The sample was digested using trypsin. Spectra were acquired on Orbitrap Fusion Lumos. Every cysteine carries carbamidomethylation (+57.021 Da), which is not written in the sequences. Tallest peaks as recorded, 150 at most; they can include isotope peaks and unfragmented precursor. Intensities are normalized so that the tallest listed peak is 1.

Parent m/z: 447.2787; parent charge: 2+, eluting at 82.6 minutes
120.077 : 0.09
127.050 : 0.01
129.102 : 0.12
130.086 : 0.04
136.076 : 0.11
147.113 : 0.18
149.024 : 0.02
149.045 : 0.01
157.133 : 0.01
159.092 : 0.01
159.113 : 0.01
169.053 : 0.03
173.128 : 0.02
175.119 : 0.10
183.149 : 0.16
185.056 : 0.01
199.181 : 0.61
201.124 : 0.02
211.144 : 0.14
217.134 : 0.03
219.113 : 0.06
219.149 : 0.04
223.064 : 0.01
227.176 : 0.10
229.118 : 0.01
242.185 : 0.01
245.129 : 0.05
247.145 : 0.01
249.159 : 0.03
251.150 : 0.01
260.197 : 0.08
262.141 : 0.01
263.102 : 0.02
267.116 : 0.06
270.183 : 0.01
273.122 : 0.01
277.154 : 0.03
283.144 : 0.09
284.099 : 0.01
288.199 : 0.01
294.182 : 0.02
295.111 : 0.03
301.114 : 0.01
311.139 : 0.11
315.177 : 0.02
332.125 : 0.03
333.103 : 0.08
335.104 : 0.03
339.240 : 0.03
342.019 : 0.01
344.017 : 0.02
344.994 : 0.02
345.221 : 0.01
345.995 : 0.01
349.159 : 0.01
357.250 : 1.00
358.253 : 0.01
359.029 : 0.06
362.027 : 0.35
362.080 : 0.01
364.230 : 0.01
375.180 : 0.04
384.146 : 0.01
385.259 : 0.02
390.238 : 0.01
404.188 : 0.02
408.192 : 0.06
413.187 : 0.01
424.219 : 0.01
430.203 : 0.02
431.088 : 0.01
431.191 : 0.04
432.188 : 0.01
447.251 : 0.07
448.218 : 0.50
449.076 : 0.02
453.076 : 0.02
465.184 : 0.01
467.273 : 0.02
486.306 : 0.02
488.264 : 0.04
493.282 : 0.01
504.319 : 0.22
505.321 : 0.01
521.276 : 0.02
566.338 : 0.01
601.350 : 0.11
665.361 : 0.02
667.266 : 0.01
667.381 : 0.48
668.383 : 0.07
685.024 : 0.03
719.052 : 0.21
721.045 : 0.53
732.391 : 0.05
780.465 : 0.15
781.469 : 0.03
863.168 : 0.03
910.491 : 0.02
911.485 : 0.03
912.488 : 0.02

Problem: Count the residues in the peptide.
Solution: 7 residues long.

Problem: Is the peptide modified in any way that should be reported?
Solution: The answer is no.

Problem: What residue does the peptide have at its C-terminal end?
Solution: Lysine, i.e. K.

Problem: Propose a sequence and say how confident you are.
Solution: LIYFPIK (almost certain, 99%)

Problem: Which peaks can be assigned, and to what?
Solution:
y1-H2O 129.10
y1-NH3 130.09
imm(Y) 136.08
y1 147.11
internal PI-CO 183.15
a2 199.18
internal PI 211.14
internal FP-CO 217.13
b2 227.18
y2-H2O 242.19
internal FP 245.13
internal IY-CO 249.16
y2 260.20
internal IY 277.15
internal YF-CO 283.14
internal YF 311.14
y3-H2O 339.24
y3 357.25
y3+i 358.25
b3 390.24
internal YFP 408.19
y4-H2O 486.31
y4 504.32
y4+i 505.32
internal IYFP 521.28
y5 667.38
y5+i 668.38
y6 780.47
y6+i 781.47

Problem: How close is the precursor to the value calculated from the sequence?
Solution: Taking 447.2784 as the calculated m/z, the error equals +0.7 ppm.

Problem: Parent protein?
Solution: glutathione transferase (g.13640, A0A1B6FJA0, Cuerna arida), residues 50 to 56; the same sequence is also encoded elsewhere (other genes: 1).